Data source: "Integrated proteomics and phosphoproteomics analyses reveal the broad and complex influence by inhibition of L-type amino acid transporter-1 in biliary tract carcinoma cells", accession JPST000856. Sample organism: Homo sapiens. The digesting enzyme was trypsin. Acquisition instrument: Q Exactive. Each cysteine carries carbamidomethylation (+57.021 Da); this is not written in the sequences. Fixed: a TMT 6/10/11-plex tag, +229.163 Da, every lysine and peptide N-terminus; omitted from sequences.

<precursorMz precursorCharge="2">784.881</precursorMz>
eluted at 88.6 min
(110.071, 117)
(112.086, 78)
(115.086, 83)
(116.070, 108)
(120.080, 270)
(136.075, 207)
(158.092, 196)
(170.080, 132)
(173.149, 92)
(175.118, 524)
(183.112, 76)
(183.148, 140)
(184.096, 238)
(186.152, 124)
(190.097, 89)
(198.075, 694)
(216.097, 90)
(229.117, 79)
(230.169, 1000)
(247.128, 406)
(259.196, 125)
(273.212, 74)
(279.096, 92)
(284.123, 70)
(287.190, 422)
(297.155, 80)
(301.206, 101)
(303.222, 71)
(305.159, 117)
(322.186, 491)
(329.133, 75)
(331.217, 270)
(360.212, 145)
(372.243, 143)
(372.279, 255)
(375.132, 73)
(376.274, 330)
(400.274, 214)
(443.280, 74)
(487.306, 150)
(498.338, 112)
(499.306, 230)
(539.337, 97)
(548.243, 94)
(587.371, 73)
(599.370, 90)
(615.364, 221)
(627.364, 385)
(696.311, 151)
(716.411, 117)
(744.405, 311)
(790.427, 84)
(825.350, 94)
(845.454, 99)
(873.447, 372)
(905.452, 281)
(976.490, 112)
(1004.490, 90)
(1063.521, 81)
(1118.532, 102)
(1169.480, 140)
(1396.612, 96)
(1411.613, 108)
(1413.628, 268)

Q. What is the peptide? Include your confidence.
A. GISQEQ(deam)MNEFR 99%

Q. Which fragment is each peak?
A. y1 (175.12), y2 (322.19), y5 (696.31), y6 (825.35), y9 (1169.48), b1 (287.19), b2 (400.27), b3 (487.31), b4 (615.36), b5 (744.41), b6 (873.45), b7 (1004.49), b8 (1118.53), y1-NH3 (158.09), y2-NH3 (305.16), y4-NH3 (548.24), a1 (259.20), a2 (372.28), a4 (587.37), a5 (716.41), a6 (845.45), a7 (976.49), Q(deam)MN internal (375.13), Imm-R-NH3 (112.09), Imm-F (120.08), whole tag (230.17)

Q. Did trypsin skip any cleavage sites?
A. Count: 0.

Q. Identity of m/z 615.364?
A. The annotation at m/z 615.364 is b4, which stands for the first 4 residues (GISQ), charge 1+.

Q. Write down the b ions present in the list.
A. b1, b2, b3, b4, b5, b6, b7 and b8.

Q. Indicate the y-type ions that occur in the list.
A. y1, y2, y5, y6 and y9.